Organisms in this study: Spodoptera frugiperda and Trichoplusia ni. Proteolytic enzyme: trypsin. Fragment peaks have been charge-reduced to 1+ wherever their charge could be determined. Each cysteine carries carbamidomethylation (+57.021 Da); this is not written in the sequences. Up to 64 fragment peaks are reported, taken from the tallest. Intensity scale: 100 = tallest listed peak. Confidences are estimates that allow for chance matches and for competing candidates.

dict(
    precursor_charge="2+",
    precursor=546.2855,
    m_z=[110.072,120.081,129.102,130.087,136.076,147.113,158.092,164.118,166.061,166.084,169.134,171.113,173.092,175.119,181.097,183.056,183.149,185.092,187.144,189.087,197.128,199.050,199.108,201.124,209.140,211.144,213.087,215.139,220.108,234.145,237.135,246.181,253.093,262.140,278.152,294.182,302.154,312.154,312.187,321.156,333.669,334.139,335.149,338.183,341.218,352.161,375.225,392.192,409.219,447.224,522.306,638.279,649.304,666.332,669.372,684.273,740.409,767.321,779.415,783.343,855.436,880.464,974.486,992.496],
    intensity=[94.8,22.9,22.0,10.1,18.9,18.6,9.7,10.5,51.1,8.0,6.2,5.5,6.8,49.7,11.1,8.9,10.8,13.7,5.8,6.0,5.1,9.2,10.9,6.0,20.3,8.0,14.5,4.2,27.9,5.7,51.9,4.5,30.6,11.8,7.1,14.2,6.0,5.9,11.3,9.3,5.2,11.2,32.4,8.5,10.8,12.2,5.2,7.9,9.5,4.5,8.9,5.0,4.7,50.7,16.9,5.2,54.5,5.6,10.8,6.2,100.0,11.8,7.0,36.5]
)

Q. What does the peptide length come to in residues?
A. 9 residues.

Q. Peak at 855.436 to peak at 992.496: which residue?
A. It works out to 137.060, which fits histidine (H) (residue mass 137.059).

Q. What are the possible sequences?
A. VHDAFIAYR
Conf.: 0.99
Could also be: none

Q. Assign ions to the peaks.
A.
ion	m/z
imm(H)	110.072
imm(F)	120.081
imm(Y)	136.076
y_1-NH3+	158.092
y_1+	175.119
a_2+	209.140
b_2+	237.135
internal HD	253.093
y_2-NH3+	321.156
internal DAF	334.139
y_2+	338.183
b_3+	352.161
y_3-NH3+	392.192
y_3+	409.219
internal DAFI	447.224
y_4+	522.306
y_5+	669.372
y_6+	740.409
y_7+	855.436
y_8-H2O+	974.486
y_8+	992.496

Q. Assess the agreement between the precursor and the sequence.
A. Error in ppm: +0.4 (calculated m/z 546.2853).